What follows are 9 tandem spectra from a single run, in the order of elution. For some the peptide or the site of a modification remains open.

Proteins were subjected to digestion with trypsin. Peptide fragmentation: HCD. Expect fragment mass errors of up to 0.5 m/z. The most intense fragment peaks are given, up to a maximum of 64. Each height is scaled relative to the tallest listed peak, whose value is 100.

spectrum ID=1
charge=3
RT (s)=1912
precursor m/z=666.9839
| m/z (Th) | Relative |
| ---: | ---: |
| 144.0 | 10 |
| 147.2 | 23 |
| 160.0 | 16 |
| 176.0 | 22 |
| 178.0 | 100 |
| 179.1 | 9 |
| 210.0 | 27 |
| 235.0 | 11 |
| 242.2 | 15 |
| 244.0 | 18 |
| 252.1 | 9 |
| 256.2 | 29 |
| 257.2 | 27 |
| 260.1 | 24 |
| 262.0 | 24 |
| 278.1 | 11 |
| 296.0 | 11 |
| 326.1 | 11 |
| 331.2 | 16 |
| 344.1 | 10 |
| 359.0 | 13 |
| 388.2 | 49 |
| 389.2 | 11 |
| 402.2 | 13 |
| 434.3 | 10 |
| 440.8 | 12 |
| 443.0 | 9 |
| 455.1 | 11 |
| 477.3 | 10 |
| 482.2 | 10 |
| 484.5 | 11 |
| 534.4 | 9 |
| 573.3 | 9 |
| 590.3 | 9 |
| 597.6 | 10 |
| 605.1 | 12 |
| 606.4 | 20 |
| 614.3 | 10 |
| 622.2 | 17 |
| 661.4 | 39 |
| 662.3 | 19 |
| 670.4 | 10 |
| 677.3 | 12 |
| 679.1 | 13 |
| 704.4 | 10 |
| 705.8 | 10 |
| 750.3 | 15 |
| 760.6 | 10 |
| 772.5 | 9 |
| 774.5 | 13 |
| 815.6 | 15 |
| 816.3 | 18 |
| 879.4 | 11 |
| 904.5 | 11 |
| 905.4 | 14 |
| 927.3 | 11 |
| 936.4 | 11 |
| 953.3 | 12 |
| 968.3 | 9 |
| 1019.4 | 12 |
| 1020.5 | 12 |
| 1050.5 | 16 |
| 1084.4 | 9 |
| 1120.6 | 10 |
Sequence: KPLNHC(+57.02)ETDDQC(+57.02)IGALK (near certain, 99%)
Peak assignments:
  147.2 y1
  260.1 y2
  331.2 y3
  388.2 y4
  389.2 y4 isotope
  590.3 b5
  705.8 y12++
  750.3 b6
  879.4 b7
  904.5 y8
  936.4 y16++
  1019.4 y9
  1120.6 y10

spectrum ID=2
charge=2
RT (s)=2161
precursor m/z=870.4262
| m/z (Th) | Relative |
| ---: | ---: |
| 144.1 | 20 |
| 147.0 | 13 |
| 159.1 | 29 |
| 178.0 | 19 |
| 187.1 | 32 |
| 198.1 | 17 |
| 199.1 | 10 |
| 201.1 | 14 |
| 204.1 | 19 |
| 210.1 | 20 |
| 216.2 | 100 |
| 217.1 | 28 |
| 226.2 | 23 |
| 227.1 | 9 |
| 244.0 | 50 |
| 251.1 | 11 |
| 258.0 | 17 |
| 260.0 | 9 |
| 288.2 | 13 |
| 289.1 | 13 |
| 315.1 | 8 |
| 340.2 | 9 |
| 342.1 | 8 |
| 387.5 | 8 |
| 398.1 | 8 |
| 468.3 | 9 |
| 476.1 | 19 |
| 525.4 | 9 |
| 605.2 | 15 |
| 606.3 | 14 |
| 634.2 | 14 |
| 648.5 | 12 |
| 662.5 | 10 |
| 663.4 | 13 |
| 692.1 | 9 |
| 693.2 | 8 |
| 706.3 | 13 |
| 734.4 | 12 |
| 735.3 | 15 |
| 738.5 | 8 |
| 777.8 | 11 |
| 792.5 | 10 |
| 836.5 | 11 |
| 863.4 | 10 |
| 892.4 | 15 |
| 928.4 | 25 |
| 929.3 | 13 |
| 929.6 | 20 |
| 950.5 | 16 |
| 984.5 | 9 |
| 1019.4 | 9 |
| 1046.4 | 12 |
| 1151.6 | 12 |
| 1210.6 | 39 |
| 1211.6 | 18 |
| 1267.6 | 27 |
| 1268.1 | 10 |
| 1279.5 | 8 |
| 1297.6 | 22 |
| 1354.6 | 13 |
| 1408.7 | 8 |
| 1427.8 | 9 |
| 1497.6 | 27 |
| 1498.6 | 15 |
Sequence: (+57.02)-SVAESPQLHEEESLK (likely, 65%); alternatively SVAESPQLH(+57.02)EEESLK (long shot, 5%)
Peak assignments for the first candidate:
  147.0 y1
  216.2 a2
  226.2 b2-H2O
  244.0 b2
  260.0 y2
  315.1 b3
  476.1 y4
  605.2 y5
  734.4 y6
  984.5 y8
  1279.5 y11-NH3

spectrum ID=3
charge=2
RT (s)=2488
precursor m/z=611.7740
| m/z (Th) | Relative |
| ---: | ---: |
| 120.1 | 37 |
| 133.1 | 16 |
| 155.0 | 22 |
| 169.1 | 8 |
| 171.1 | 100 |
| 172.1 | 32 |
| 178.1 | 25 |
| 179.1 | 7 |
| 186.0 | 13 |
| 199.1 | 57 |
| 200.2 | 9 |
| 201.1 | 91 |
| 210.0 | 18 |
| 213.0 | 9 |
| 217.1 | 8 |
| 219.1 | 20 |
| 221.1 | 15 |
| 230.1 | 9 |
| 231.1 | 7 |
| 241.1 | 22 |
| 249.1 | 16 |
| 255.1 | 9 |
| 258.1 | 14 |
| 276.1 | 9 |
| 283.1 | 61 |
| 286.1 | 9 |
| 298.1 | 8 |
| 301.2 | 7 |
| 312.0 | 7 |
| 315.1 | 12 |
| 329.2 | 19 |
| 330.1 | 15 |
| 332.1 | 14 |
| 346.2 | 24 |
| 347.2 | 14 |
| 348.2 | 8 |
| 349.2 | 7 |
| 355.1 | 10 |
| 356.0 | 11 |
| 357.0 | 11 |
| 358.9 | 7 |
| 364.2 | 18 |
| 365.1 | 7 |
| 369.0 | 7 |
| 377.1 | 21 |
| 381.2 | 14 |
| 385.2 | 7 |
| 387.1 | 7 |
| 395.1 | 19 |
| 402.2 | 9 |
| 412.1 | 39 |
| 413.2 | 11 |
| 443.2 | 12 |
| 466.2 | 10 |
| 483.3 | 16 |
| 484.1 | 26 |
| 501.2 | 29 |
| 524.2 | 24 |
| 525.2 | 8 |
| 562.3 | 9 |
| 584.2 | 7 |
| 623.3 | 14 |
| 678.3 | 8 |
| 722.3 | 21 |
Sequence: VVFTDC(+57.02)PGQEA (near certain, 99%)
Peak assignments:
  120.1 imm F
  171.1 a2
  199.1 b2
  201.1 y2-H2O
  219.1 y2
  329.2 y3-H2O or b3-NH3
  346.2 b3
  387.1 y4-NH3
  483.3 y5-H2O
  501.2 y5
  562.3 b5
  722.3 b6

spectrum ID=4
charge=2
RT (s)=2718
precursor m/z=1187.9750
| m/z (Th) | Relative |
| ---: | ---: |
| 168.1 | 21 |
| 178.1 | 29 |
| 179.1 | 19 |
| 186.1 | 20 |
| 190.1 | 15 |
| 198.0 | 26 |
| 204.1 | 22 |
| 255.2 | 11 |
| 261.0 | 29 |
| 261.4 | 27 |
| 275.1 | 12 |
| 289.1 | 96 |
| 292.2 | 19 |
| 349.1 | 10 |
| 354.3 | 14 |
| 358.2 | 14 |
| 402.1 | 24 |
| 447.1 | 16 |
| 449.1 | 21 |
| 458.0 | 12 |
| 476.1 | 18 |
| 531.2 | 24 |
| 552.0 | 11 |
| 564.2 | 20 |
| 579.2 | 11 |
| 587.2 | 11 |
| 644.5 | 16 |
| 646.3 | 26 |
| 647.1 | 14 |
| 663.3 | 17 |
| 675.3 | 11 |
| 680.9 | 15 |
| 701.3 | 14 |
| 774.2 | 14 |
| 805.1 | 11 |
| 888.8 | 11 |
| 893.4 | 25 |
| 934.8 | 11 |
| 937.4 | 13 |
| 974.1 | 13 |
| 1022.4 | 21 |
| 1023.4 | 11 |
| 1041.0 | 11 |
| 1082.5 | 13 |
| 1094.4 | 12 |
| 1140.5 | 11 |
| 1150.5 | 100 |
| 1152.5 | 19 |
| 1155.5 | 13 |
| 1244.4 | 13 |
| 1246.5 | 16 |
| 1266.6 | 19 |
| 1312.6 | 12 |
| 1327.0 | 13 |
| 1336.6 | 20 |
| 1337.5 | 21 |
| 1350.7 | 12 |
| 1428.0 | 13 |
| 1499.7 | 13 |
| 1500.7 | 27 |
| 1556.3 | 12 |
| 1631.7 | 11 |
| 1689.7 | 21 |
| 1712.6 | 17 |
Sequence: (+57.02)-C(+57.02)ALEDETYADGAETEVDC(+57.02)NR (likely, 70%)
Peak assignments:
  190.1 a1
  261.0 a2
  289.1 b2 or y2
  402.1 b3
  449.1 y3
  531.2 b4
  564.2 y4
  646.3 b5
  647.1 b5 isotope
  663.3 y5
  893.4 y7
  1022.4 y8
  1023.4 y8 isotope
  1082.5 a9
  1150.5 y10
  1336.6 y12
  1337.5 y12 isotope
  1499.7 y13
  1712.6 b15

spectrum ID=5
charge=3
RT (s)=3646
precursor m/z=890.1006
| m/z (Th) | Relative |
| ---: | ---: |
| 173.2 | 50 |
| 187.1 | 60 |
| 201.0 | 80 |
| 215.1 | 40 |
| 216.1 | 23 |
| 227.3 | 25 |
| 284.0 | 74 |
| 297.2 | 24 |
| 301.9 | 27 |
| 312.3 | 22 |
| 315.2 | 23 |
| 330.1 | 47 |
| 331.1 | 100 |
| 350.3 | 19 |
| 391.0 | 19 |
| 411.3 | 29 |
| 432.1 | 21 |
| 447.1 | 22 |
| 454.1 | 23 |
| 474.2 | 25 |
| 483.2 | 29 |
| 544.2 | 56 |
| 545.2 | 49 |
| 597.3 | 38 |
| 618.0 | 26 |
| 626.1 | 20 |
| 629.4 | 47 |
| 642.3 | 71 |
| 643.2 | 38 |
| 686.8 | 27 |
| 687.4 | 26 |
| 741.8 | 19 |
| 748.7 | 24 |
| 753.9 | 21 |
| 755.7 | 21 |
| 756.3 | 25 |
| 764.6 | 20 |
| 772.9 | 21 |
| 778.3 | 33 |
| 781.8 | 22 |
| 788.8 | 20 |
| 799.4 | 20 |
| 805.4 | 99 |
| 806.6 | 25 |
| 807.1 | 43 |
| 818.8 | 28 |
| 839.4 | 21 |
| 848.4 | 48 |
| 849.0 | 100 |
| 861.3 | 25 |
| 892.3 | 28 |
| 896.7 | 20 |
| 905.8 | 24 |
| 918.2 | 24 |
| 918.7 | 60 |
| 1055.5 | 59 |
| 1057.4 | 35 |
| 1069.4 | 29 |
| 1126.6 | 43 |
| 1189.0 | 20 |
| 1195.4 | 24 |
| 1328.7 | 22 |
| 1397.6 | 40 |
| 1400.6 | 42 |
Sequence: DVSLEVSQDPAQASDAHIYPVDVGR (near certain, 99%)
Peak assignments:
  187.1 a2
  215.1 b2
  331.1 y3
  544.2 b5
  642.3 y6
  764.6 y14++
  805.4 y7
  806.6 y7 isotope
  818.8 y23+++
  839.4 y16-H2O++
  848.4 y16++
  905.8 y17++
  918.7 y8
  1055.5 y9
  1126.6 y10
  1328.7 y12

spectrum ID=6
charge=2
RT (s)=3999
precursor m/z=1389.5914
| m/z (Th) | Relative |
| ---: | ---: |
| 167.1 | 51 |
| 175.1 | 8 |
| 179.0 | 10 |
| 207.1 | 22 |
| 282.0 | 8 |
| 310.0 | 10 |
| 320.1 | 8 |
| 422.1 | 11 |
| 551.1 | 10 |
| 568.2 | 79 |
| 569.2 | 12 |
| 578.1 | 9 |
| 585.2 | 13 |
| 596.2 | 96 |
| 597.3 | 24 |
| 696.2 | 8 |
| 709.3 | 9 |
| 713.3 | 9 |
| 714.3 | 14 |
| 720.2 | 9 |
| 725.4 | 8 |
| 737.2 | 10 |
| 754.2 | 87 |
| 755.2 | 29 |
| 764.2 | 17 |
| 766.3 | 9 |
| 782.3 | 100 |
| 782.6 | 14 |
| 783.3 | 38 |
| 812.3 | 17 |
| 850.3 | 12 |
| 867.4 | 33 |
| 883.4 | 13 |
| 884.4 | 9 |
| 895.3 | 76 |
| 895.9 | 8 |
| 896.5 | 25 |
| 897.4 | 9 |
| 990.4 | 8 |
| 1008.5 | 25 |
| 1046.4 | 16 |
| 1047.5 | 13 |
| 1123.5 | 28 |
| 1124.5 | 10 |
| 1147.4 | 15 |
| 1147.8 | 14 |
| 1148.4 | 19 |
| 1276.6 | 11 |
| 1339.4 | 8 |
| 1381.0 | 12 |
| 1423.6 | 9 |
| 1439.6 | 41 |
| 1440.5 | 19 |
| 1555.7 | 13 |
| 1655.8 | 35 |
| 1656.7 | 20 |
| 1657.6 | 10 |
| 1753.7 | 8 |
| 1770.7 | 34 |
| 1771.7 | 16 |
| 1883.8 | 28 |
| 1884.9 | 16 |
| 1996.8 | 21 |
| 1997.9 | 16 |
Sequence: (+57.02)-GNDDHWIIDTDYETYAVQYSC(+57.02)R (toss-up, 45%); alternatively GNDDH(+57.02)WIIDTDYETYAVQYSC(+57.02)R (long shot, 15%); alternatively GNDD(+57.02)HWIIDTDYETYAVQYSC(+57.02)R (long shot, 5%); alternatively GND(+57.02)DHWIIDTDYETYAVQYSC(+57.02)R (long shot, 5%)
Peak assignments for the first candidate:
  175.1 y1
  422.1 y3
  568.2 a5 or y4-NH3
  578.1 b5-H2O
  585.2 y4
  596.2 b5
  597.3 b5 isotope
  696.2 y5-NH3
  713.3 y5
  720.2 y11++
  754.2 a6
  764.2 b6-H2O
  782.3 b6
  812.3 y6
  867.4 a7 or b14++
  883.4 y7
  884.4 y7 isotope
  895.3 b7
  990.4 b8-H2O
  1008.5 b8
  1046.4 y8
  1047.5 y8 isotope
  1123.5 b9
  1124.5 b9 isotope
  1147.4 y9
  1276.6 y10
  1339.4 b11
  1439.6 y11
  1440.5 y11 isotope
  1655.8 y13
  1656.7 y13 isotope
  1753.7 y14-NH3
  1770.7 y14
  1771.7 y14 isotope
  1883.8 y15
  1884.9 y15 isotope
  1996.8 y16
  1997.9 y16 isotope

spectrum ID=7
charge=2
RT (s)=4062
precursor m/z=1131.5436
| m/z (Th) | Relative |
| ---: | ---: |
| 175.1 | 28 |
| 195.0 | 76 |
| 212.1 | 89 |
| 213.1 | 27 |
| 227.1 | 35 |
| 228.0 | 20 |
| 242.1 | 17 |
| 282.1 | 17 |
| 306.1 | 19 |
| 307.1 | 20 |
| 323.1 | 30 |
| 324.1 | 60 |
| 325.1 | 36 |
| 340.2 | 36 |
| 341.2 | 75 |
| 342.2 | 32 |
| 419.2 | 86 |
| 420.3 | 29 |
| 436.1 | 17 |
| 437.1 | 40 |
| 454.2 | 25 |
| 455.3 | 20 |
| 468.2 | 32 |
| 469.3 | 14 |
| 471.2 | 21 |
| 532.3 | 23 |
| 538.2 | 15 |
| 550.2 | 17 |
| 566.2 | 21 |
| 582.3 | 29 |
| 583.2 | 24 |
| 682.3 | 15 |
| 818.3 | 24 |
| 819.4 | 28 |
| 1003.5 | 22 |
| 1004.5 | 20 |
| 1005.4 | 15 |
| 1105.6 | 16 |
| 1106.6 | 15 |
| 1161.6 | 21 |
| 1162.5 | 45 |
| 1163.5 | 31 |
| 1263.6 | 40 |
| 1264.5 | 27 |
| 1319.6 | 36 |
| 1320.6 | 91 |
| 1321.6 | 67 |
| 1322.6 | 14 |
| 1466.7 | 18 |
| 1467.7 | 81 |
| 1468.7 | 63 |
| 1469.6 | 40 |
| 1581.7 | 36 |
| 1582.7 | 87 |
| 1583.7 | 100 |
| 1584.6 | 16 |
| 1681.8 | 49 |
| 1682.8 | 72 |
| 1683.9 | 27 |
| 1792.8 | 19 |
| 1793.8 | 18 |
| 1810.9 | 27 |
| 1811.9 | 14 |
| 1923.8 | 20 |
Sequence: NPELQVDFGTGTGQGGD(+57.02)IPFR (likely, 75%)
Peak assignments:
  175.1 y1
  195.0 b2-NH3
  212.1 b2
  323.1 b3-H2O
  324.1 b3-NH3
  341.2 b3
  419.2 y3
  420.3 y3 isotope
  436.1 b4-H2O
  437.1 b4-NH3
  454.2 b4
  532.3 y4
  582.3 b5
  818.3 y7
  1003.5 y9
  1161.6 y11
  1319.6 y13
  1466.7 y14
  1581.7 y15
  1923.8 b19-NH3

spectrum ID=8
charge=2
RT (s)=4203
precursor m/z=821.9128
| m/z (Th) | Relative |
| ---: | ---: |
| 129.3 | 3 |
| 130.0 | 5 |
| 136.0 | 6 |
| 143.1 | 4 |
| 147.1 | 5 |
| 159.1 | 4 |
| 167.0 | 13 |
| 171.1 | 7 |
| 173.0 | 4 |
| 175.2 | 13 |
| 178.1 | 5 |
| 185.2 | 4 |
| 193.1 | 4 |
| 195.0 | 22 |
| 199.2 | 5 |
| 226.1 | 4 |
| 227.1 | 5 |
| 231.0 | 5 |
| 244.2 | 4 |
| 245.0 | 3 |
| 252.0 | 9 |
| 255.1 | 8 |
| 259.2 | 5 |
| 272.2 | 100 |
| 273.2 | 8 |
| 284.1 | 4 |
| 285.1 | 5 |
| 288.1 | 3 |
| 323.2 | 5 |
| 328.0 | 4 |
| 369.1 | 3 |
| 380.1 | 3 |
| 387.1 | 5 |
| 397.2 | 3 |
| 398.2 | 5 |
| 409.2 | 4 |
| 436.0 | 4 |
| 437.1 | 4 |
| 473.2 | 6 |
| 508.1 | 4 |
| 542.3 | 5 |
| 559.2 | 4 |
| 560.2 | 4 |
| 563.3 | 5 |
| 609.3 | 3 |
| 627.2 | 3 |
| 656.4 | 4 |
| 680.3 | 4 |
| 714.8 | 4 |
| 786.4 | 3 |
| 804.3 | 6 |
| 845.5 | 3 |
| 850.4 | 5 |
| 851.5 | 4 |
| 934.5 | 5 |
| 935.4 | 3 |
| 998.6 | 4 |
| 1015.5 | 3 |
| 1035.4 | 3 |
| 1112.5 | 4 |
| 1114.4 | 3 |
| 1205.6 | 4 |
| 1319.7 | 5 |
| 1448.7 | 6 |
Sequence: GHGAGGASILTFWDPR isolated at M+1 (near certain, 99%)
Peak assignments:
  159.1 imm W
  167.0 a2
  175.2 y1
  195.0 b2
  252.0 b3
  255.1 y2-NH3
  272.2 y2
  323.2 b4
  380.1 b5
  387.1 y3
  409.2 a6
  437.1 b6
  680.3 a9
  934.5 y7
  935.4 y7 isotope
  1205.6 y10
  1319.7 y12

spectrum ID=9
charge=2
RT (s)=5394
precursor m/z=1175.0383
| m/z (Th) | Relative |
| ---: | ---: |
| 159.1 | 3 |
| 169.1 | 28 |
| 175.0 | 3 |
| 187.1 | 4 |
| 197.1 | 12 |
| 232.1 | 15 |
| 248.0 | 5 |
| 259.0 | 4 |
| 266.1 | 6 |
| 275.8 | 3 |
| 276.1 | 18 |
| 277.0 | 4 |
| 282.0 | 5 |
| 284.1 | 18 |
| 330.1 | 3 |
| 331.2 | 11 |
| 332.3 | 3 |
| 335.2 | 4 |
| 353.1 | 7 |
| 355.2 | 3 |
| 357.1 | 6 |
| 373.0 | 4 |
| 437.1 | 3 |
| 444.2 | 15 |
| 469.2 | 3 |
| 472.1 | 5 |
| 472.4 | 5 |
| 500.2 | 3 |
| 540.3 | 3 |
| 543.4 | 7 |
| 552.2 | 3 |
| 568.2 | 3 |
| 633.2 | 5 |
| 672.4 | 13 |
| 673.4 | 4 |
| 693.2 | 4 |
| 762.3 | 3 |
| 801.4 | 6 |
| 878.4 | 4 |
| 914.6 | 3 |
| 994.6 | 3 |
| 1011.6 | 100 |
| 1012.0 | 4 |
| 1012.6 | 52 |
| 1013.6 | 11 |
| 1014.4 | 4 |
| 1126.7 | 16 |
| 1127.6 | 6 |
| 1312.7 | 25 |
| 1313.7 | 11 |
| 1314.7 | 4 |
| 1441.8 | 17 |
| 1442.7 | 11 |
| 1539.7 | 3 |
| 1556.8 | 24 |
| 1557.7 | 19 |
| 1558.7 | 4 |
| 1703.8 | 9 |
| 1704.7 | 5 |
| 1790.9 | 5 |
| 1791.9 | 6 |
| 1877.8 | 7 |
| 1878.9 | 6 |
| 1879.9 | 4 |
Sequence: DC(+57.02)PVSSFN(+0.98)EWDPLEEVIVGR (very likely, 95%)
Peak assignments:
  159.1 imm W
  175.0 y1
  232.1 y2
  248.0 a2
  259.0 b2-NH3
  276.1 b2
  331.2 y3
  355.2 b3-H2O
  373.0 b3
  444.2 y4 or a4
  472.1 b4
  543.4 y5
  672.4 y6
  673.4 y6 isotope
  801.4 y7
  914.6 y8
  994.6 y9-NH3
  1011.6 y9
  1126.7 y10
  1127.6 y10 isotope
  1312.7 y11
  1313.7 y11 isotope
  1441.8 y12
  1442.7 y12 isotope
  1539.7 y13-NH3
  1556.8 y13
  1557.7 y13 isotope
  1703.8 y14
  1704.7 y14 isotope
  1790.9 y15
  1791.9 y15 isotope